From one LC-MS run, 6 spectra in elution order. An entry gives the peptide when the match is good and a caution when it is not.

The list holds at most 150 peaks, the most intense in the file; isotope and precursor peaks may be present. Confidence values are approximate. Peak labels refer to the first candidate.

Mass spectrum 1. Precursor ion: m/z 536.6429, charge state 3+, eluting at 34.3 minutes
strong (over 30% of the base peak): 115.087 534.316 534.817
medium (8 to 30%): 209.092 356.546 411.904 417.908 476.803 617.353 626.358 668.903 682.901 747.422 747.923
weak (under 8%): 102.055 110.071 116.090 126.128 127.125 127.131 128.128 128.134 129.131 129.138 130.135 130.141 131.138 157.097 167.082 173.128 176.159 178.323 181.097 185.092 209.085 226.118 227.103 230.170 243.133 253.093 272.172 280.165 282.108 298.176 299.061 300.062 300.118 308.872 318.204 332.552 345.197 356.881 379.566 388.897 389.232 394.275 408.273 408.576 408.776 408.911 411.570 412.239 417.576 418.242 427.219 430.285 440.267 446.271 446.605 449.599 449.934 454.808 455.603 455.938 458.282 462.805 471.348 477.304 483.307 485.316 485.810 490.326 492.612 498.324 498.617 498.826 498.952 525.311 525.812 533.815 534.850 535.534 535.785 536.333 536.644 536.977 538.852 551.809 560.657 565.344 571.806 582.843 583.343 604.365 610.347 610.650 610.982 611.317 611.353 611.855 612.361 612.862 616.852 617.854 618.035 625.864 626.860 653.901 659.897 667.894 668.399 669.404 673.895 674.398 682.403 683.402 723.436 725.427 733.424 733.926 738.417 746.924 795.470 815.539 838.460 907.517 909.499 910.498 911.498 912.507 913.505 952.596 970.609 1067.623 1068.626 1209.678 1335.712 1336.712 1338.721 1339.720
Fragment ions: H immonium at 110.07; reporter ion at 126.13; reporter ion at 127.13; reporter ion at 127.13; reporter ion at 128.13; reporter ion at 128.13; reporter ion at 129.13; reporter ion at 129.14; reporter ion at 130.14; reporter ion at 130.14; reporter ion at 131.14; internal PS-CO at 157.10; internal PS-H2O at 167.08; internal PS at 185.09; y2-H2O at 226.12; y2-NH3 at 227.10; cleaved tag at 230.17; internal HD at 253.09; internal PSL-H2O at 280.17; internal DPS-H2O at 282.11; internal PSL at 298.18; internal DPS at 300.12; b1 at 345.20; b3²⁺ at 408.27; b3²⁺ isotope at 408.78; y4-NH3 at 427.22; a2 at 430.29; b2-H2O at 440.27; b2 at 458.28; internal IK[+229.1629] at 471.35; b4²⁺ at 476.80; b4²⁺ isotope at 477.30; b5-H2O²⁺ at 525.31; b5-H2O²⁺ isotope at 525.81; b5²⁺ at 534.32; b5²⁺ isotope at 534.82; p³⁺ at 536.64; p³⁺ isotope at 536.98; b6²⁺ at 582.84; b6²⁺ isotope at 583.34; internal K[+229.1629]HD at 610.35; b7-H2O²⁺ at 617.35; b7-H2O²⁺ isotope at 617.85; b7²⁺ at 626.36; b7²⁺ isotope at 626.86; b8-H2O²⁺ at 673.90; b8-H2O²⁺ isotope at 674.40; b8²⁺ at 682.90; b8²⁺ isotope at 683.40; internal IK[+229.1629]HD at 723.44; b9-NH3²⁺ at 738.42; b9²⁺ at 746.92; b3 at 815.54; b4 at 952.60; b5 at 1067.62; b5 isotope at 1068.63
Shortlist: {"[+229.1629]-DIK[+229.1629]HDPSLQP": 0.99}
Precursor mass error: -1.0 ppm; Bond coverage: 9 of 9; Protein: Carbonic anhydrase 3 (Ca3, P16015); Protein's organism: Mus musculus; Precursor neutral mass: 1606.907 Da

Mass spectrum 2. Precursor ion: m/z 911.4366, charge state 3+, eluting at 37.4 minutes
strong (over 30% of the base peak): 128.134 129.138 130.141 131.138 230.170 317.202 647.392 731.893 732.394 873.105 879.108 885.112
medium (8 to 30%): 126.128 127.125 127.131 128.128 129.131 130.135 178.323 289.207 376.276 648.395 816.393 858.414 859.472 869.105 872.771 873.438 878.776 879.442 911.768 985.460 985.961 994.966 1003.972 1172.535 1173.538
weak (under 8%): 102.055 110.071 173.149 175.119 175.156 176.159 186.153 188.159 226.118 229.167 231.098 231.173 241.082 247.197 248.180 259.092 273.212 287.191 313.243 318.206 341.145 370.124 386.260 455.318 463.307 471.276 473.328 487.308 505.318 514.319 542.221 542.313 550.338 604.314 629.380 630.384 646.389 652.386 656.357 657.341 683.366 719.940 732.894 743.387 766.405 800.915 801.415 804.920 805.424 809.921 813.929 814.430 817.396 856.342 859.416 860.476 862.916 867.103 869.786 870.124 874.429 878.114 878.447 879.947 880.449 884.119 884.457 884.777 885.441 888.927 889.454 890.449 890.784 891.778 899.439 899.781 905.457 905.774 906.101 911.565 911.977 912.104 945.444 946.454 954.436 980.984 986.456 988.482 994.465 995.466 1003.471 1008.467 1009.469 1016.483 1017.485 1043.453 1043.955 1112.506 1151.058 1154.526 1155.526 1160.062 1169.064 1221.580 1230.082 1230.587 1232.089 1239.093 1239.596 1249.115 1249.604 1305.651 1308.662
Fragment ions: reporter ion at 126.13; reporter ion at 127.13; reporter ion at 127.13; reporter ion at 128.13; reporter ion at 128.13; reporter ion at 129.13; reporter ion at 129.14; reporter ion at 130.14; reporter ion at 130.14; reporter ion at 131.14; internal PGA at 226.12; cleaved tag at 230.17; cleaved tag isotope at 231.17; a1 at 289.21; b1 at 317.20; b1 isotope at 318.21; y1 at 376.28; a2 at 386.26; y2 at 463.31; b3 at 471.28; a4 at 514.32; internal PGANSN[+0.9840] at 542.22; b4 at 542.31; y3 at 550.34; internal PK[+229.1629]C[+45.9877] at 604.31; y4-H2O at 629.38; y4-H2O isotope at 630.38; y4 at 647.39; y4 isotope at 648.40; b5 at 656.36; y8²⁺ at 683.37; y9²⁺ at 731.89; y9²⁺ isotope at 732.39; y9²⁺ 2nd isotope at 732.89; b6 at 743.39; y10-H2O²⁺ at 766.41; y11-H2O²⁺ at 809.92; b13-H3PO4²⁺ at 813.93; b13-H3PO4²⁺ isotope at 814.43; internal PK[+229.1629]C[+45.9877]PD at 816.39; internal PK[+229.1629]C[+45.9877]PD isotope at 817.40; b7 at 858.41; b7 isotope at 859.42; y6 at 859.47; y6 isotope at 860.48; b13²⁺ at 862.92; p-H3PO4³⁺ at 878.78; b16-H3PO4²⁺ at 994.47; b16-H3PO4²⁺ isotope at 994.97; b16-H3PO4²⁺ 2nd isotope at 995.47; y7 at 1008.47; y7 isotope at 1009.47; b16²⁺ at 1043.45; b16²⁺ isotope at 1043.96; b11-H3PO4 at 1172.54; b11-H3PO4 isotope at 1173.54
Shortlist: {"[+229.1629]-SPGANSN[+0.9840]S[+79.9663]ASSPK[+229.1629]C[+45.9877]PDPSSK[+229.1629]": 0.80, "[+229.1629]-SPGAN[+0.9840]SNS[+79.9663]ASSPK[+229.1629]C[+45.9877]PDPSSK[+229.1629]": 0.05}
Protein: Nascent polypeptide-associated complex subunit alpha, muscle-specific form (Naca, P70670); Protein's organism: Mus musculus; Precursor neutral mass: 2731.288 Da

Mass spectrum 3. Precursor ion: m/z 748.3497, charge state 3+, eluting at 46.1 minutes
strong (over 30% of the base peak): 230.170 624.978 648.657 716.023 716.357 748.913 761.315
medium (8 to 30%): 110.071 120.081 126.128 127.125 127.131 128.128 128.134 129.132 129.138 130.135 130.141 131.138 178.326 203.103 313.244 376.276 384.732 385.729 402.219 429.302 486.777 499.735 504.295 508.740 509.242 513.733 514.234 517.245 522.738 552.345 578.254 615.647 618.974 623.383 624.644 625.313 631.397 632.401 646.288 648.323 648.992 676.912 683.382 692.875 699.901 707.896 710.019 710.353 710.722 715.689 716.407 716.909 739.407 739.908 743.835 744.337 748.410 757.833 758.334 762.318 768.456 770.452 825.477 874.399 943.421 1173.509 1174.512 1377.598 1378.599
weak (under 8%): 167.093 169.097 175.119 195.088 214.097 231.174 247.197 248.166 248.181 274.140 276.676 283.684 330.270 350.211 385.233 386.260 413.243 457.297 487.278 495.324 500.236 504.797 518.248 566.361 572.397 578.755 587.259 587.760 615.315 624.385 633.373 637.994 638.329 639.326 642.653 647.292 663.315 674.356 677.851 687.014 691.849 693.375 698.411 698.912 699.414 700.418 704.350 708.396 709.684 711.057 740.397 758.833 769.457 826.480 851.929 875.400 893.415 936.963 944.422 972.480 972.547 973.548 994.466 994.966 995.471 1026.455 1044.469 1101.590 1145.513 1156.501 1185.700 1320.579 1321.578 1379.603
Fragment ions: H immonium at 110.07; F immonium at 120.08; reporter ion at 126.13; reporter ion at 127.13; reporter ion at 127.13; reporter ion at 128.13; reporter ion at 128.13; reporter ion at 129.13; reporter ion at 129.14; reporter ion at 130.14; reporter ion at 130.14; reporter ion at 131.14; y2 at 203.10; cleaved tag at 230.17; cleaved tag isotope at 231.17; y3 at 274.14; y5²⁺ at 384.73; y5²⁺ isotope at 385.23; b2 at 402.22; y6²⁺ at 413.24; y7²⁺ at 486.78; y7²⁺ isotope at 487.28; b3 at 517.25; b3 isotope at 518.25; internal GHK[+229.1629] at 552.35; internal HK[+229.1629]A at 566.36; internal GHK[+229.1629]A at 623.38; internal GHK[+229.1629]A isotope at 624.39; y4 at 631.40; y4 isotope at 632.40; b4 at 646.29; b4 isotope at 647.29; y11-H3PO4²⁺ at 692.88; y11-H3PO4²⁺ isotope at 693.38; internal FGHK[+229.1629] at 699.41; internal FGHK[+229.1629] isotope at 700.42; p-H3PO4³⁺ at 715.69; b12-H3PO4²⁺ at 757.83; b12-H3PO4²⁺ isotope at 758.33; b12-H3PO4²⁺ 2nd isotope at 758.83; b5 at 761.32; b5 isotope at 762.32; y5 at 768.46; y5 isotope at 769.46; y6 at 825.48; y6 isotope at 826.48; b6 at 874.40; b6 isotope at 875.40; b7-H3PO4 at 943.42; b7-H3PO4 isotope at 944.42; y7 at 972.55; y7 isotope at 973.55; b8-H3PO4 at 1044.47; y8 at 1101.59; b9-H3PO4 at 1173.51; b9-H3PO4 isotope at 1174.51; b10-H3PO4 at 1320.58; b10-H3PO4 isotope at 1321.58; b11-H3PO4 at 1377.60; b11-H3PO4 isotope at 1378.60; b11-H3PO4 2nd isotope at 1379.60
Shortlist: {"[+229.1629]-GDDEDIS[+79.9663]TEFGHK[+229.1629]APS": 0.70, "[+229.1629]-GDDEDIST[+79.9663]EFGHK[+229.1629]APS": 0.30}
Positional isomers that this scan does not fully resolve.
Protein: Histidine-rich calcium-binding protein (Hrc, Q9WVE4); Protein's organism: Mus musculus; Precursor neutral mass: 2242.027 Da

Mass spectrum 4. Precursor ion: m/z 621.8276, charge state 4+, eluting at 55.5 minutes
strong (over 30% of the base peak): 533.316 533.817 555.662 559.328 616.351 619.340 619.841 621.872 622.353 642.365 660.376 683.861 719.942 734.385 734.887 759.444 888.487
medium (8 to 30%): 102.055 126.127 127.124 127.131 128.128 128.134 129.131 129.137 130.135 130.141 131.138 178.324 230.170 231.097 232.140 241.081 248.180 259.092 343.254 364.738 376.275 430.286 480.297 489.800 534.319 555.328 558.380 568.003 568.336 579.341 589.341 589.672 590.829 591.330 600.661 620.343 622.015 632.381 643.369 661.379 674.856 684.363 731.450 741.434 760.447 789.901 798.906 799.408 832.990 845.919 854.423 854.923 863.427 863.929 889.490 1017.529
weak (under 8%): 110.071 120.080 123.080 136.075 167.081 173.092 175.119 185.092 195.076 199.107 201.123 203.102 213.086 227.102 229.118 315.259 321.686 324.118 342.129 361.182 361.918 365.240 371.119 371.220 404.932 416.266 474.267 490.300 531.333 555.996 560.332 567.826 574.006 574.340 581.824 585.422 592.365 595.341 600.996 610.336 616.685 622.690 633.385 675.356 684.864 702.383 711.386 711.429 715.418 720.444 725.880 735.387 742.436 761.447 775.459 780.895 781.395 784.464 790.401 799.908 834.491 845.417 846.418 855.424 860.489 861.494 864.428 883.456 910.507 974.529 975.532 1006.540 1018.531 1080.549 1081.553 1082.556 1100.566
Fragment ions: E immonium at 102.06; F immonium at 120.08; reporter ion at 126.13; reporter ion at 127.12; reporter ion at 127.13; reporter ion at 128.13; reporter ion at 128.13; reporter ion at 129.13; reporter ion at 129.14; reporter ion at 130.14; reporter ion at 130.14; reporter ion at 131.14; y1 at 175.12; internal TV at 201.12; internal ET-CO at 203.10; internal ET-H2O at 213.09; internal VE at 229.12; cleaved tag at 230.17; internal ET at 231.10; y2 at 232.14; internal EE-H2O at 241.08; internal EE at 259.09; a1 at 315.26; b1 at 343.25; y3 at 361.18; y5²⁺ at 416.27; b2 at 430.29; y4 at 474.27; y6²⁺ at 489.80; y6²⁺ isotope at 490.30; a3 at 531.33; y7²⁺ at 533.32; y7²⁺ isotope at 533.82; y7²⁺ 2nd isotope at 534.32; b3 at 559.33; b3 isotope at 560.33; y8-H2O²⁺ at 581.82; y8²⁺ at 590.83; y8²⁺ isotope at 591.33; internal SFK[+229.1629] at 592.37; y9-H2O²⁺ at 610.34; y9²⁺ at 619.34; y9²⁺ isotope at 619.84; y9²⁺ 2nd isotope at 620.34; a4 at 632.38; a4 isotope at 633.39; b4-H2O at 642.37; b4-H2O isotope at 643.37; b4 at 660.38; b4 isotope at 661.38; y10-H2O²⁺ at 674.86; y10-H2O²⁺ isotope at 675.36; y10²⁺ at 683.86; y10²⁺ isotope at 684.36; y10²⁺ 2nd isotope at 684.86; a5 at 731.45; y11²⁺ at 734.39; y11²⁺ isotope at 734.89; y11²⁺ 2nd isotope at 735.39; b5-H2O at 741.43; b5-H2O isotope at 742.44; b5 at 759.44; b5 isotope at 760.45; b5 2nd isotope at 761.45; y12-H2O²⁺ at 789.90; y12-H2O²⁺ isotope at 790.40; y12²⁺ at 798.91; y12²⁺ isotope at 799.41; y12²⁺ 2nd isotope at 799.91; y13-H2O²⁺ at 854.42; y13-H2O²⁺ isotope at 854.92; y13-H2O²⁺ 2nd isotope at 855.42; a6 at 860.49; a6 isotope at 861.49; y13²⁺ at 863.43; y13²⁺ isotope at 863.93; y13²⁺ 2nd isotope at 864.43; b6 at 888.49; b6 isotope at 889.49; b7 at 1017.53; b7 isotope at 1018.53; b8-H2O at 1100.57
Shortlist: {"[+229.1629]-LSETVEETEGN[+0.9840]SFK[+229.1629]LEGR": 0.99}
Precursor mass error: +0.6 ppm; Bond coverage: 17 of 17; Protein: Titin (Ttn, A2ASS6); Protein's organism: Mus musculus; Precursor neutral mass: 2483.281 Da

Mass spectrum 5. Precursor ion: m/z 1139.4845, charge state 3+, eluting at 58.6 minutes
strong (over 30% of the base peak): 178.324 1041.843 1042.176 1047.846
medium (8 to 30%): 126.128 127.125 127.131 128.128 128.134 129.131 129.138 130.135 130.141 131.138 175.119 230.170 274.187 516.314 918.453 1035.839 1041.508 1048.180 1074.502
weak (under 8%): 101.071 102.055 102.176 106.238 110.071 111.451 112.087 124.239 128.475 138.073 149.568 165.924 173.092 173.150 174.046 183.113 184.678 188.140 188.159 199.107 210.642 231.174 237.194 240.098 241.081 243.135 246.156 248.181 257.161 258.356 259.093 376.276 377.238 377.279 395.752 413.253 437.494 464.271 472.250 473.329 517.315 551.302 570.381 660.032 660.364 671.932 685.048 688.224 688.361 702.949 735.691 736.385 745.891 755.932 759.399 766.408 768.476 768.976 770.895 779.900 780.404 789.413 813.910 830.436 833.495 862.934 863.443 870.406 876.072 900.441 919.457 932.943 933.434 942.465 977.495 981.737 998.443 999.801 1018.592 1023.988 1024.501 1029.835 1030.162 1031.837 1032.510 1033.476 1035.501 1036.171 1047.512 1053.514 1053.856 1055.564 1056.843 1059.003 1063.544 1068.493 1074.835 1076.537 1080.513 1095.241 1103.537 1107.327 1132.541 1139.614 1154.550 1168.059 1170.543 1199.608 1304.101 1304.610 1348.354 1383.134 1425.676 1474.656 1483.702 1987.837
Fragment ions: E immonium at 102.06; H immonium at 110.07; R-NH3 immonium at 112.09; reporter ion at 126.13; reporter ion at 127.13; reporter ion at 127.13; reporter ion at 128.13; reporter ion at 128.13; reporter ion at 129.13; reporter ion at 129.14; reporter ion at 130.14; reporter ion at 130.14; reporter ion at 131.14; y1 at 175.12; cleaved tag at 230.17; cleaved tag isotope at 231.17; y2-NH3 at 257.16; y2 at 274.19; b1 at 377.24; b2 at 464.27; y4 at 516.31; y4 isotope at 517.32; b3 at 551.30; a4 at 660.36; b4 at 688.36; b5 at 759.40; y7 at 789.41; y8-H2O at 900.44; y8 at 918.45; y8 isotope at 919.46; y17-H3PO4²⁺ at 932.94; y9 at 1033.48; b8-H3PO4 at 1076.54; y10 at 1170.54
Shortlist: {"[+229.1629]-FSSHAT[+79.9663]FSLS[+79.9663]GRS[+79.9663]PSVEHDEASDLEVR": 0.35, "[+229.1629]-FSSHATFS[+79.9663]LS[+79.9663]GRS[+79.9663]PSVEHDEASDLEVR": 0.25, "[+229.1629]-FSSHAT[+79.9663]FSLS[+79.9663]GRSPS[+79.9663]VEHDEASDLEVR": 0.10, "[+229.1629]-FSSHATFS[+79.9663]LS[+79.9663]GRSPS[+79.9663]VEHDEASDLEVR": 0.10}
Positional isomers that this scan does not fully resolve.
Precursor neutral mass: 3415.432 Da

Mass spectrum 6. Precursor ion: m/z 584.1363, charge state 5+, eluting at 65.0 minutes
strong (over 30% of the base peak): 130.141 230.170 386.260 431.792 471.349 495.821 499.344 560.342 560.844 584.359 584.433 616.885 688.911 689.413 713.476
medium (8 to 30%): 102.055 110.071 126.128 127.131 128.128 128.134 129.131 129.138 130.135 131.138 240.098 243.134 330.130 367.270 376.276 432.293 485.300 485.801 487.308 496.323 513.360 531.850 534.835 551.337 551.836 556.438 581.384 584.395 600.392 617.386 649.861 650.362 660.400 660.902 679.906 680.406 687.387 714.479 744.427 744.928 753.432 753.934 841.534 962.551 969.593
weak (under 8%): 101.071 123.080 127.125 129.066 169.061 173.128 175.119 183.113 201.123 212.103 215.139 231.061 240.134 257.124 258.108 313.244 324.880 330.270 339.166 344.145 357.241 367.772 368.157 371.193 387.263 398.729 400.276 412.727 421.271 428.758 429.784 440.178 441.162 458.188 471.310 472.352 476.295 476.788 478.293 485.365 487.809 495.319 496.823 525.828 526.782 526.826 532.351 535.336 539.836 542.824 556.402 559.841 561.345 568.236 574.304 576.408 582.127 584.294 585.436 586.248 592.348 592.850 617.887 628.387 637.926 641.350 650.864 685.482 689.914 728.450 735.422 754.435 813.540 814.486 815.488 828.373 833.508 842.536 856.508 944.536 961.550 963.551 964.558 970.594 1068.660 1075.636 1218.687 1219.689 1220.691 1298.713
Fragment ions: Q immonium at 101.07; E immonium at 102.06; reporter ion at 126.13; reporter ion at 127.13; reporter ion at 127.13; reporter ion at 128.13; reporter ion at 128.13; reporter ion at 129.13; reporter ion at 129.14; reporter ion at 130.14; reporter ion at 130.14; reporter ion at 131.14; internal SL-CO at 173.13; internal SL-H2O at 183.11; internal SL at 201.12; internal LE-CO at 215.14; cleaved tag at 230.17; internal DD at 231.06; internal EQ-H2O at 240.10; internal LE at 243.13; internal QQ at 257.12; internal EQ at 258.11; internal VDD at 330.13; internal DDL at 344.15; b4²⁺ at 357.24; y2²⁺ at 367.27; y2²⁺ isotope at 367.77; internal LEQ at 371.19; y1 at 376.28; b5²⁺ at 421.27; y3²⁺ at 431.79; y3²⁺ isotope at 432.29; internal QVDD at 458.19; b2 at 471.35; b2 isotope at 472.35; b6-H2O²⁺ at 476.30; b6-NH3²⁺ at 476.79; b6²⁺ at 485.30; b6²⁺ isotope at 485.80; y4-NH3²⁺ at 487.31; y4-NH3²⁺ isotope at 487.81; y4²⁺ at 495.82; y4²⁺ isotope at 496.32; y4²⁺ 2nd isotope at 496.82; b7-H2O²⁺ at 525.83; b7²⁺ at 534.84; b7²⁺ isotope at 535.34; y5-H2O²⁺ at 551.34; y5-H2O²⁺ isotope at 551.84; a3 at 556.44; y5²⁺ at 560.34; y5²⁺ isotope at 560.84; y5²⁺ 2nd isotope at 561.35; b8²⁺ at 592.35; b8²⁺ isotope at 592.85; internal K[+229.1629]LE at 600.39; y6²⁺ at 616.89; y6²⁺ isotope at 617.39; y6²⁺ 2nd isotope at 617.89; b9-NH3²⁺ at 641.35; b9²⁺ at 649.86; b9²⁺ isotope at 650.36; b9²⁺ 2nd isotope at 650.86; y7²⁺ at 660.40; y7²⁺ isotope at 660.90; y8-H2O²⁺ at 679.91; y8-H2O²⁺ isotope at 680.41; a4 at 685.48; y8²⁺ at 688.91; y8²⁺ isotope at 689.41; y8²⁺ 2nd isotope at 689.91; b4 at 713.48; b4 isotope at 714.48; internal K[+229.1629]LEQ at 728.45; y9-H2O²⁺ at 744.43; y9-H2O²⁺ isotope at 744.93; y9²⁺ at 753.43; y9²⁺ isotope at 753.93; y9²⁺ 2nd isotope at 754.44; a5 at 813.54; b5 at 841.53; b5 isotope at 842.54; b6 at 969.59; b6 isotope at 970.59; b7 at 1068.66; b9 at 1298.71
Shortlist: {"IK[+229.1629]LEQQVDDLEGSLEQEK[+229.1629]K[+229.1629]": 0.99}
Precursor mass error: +0.9 ppm; Bond coverage: 16 of 18; Precursor neutral mass: 2915.645 Da

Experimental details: Origin (species): Mus musculus. The sample: strain: C57BL/6J; material: quadriceps muscle; extract: TiO2 phosphopeptide enrichment (acetyl-lysine flow-through); sex: male; mixed groups: young, aged, aged + Corylin, pooled reference. The proteins were cleaved with trypsin. Spectra were acquired on Orbitrap Fusion Lumos.